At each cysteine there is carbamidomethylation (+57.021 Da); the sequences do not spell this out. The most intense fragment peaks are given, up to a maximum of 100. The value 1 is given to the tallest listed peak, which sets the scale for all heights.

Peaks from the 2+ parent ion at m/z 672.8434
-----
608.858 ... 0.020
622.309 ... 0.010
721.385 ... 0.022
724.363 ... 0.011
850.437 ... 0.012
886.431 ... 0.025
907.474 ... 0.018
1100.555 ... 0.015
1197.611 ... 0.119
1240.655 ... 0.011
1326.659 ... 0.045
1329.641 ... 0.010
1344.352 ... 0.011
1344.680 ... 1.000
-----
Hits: {"FPK(hib)YVEFSNK": "about even"}
Precursor neutral mass: 1343.672 Da
Matched peaks: parent at 1344.680, y9 at 1197.611, y7 at 886.431, b5 at 721.385, y8 at 1100.555, b6 at 850.437

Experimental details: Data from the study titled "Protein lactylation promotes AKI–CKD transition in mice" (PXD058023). Organism(s): Mus musculus. Recorded for this sample: material: kidney. The protein sample was treated with trypsin for digestion. The experiment used timsTOF Pro as its mass spectrometer. Fragment m/z values are singly charged equivalents where a charge could be assigned, and as recorded otherwise.